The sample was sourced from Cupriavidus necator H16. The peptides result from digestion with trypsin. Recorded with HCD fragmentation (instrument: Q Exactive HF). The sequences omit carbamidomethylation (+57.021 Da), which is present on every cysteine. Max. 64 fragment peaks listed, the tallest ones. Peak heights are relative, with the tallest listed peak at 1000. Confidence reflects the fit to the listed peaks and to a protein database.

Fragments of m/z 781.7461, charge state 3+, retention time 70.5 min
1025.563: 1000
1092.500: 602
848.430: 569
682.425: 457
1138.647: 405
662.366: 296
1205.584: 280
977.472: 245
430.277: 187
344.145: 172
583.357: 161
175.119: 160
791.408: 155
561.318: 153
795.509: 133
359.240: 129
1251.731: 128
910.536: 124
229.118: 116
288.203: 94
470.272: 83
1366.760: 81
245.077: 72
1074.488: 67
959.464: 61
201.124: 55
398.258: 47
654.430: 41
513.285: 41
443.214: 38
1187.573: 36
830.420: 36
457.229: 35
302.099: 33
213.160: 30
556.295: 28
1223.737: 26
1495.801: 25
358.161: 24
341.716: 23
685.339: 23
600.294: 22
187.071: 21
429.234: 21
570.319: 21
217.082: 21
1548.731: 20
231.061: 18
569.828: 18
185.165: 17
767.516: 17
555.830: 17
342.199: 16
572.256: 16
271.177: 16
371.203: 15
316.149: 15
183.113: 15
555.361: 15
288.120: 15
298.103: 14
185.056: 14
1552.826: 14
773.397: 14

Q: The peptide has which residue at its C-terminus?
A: Residue: arginine (R).

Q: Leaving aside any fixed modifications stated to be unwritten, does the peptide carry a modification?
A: None to report.

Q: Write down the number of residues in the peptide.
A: 21 residues.

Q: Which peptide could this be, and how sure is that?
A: DRVVLVLDDILDEGETMAAIR - 99%

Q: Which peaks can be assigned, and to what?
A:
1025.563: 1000 b(9)
1092.500: 602 y(10)
848.430: 569 y(8)
682.425: 457 b(6)
1138.647: 405 b(10)
662.366: 296 y(6)
1205.584: 280 y(11)
977.472: 245 y(9)
430.277: 187 y(4)
344.145: 172 internal LDD
583.357: 161 b(5)
175.119: 160 y(1)
791.408: 155 y(7)
561.318: 153 y(5)
795.509: 133 b(7)
359.240: 129 y(3)
1251.731: 128 b(11)
910.536: 124 b(8)
229.118: 116 internal LD
288.203: 94 y(2)
470.272: 83 b(4)
1366.760: 81 b(12)
245.077: 72 internal DE
1074.488: 67 y(10)-18
959.464: 61 y(9)-18
201.124: 55 internal LD-28
398.258: 47 b(7)(2+)
654.430: 41 a(6)
513.285: 41 b(9)(2+)
443.214: 38 internal VLDD
1187.573: 36 y(11)-18
830.420: 36 y(8)-18
457.229: 35 internal LDDI
302.099: 33 internal DEG
213.160: 30 internal VL
556.295: 28 ?
1223.737: 26 a(11)
1495.801: 25 b(13)
358.161: 24 internal LDE
341.716: 23 b(6)(2+)
685.339: 23 ?
600.294: 22 ?
187.071: 21 internal EG
429.234: 21 ?
570.319: 21 ?
217.082: 21 internal DE-28
1548.731: 20 y(14)
231.061: 18 internal DD
569.828: 18 b(10)(2+)
185.165: 17 internal VL-28
767.516: 17 a(7)
555.830: 17 ?
342.199: 16 ?
572.256: 16 ?
271.177: 16 y(2)-17
371.203: 15 b(3)
316.149: 15 ?
183.113: 15 ?
555.361: 15 a(5)
288.120: 15 internal GET
298.103: 14 ?
185.056: 14 ?
1552.826: 14 b(14)
773.397: 14 y(7)-18

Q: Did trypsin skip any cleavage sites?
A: 1 in total, after R2.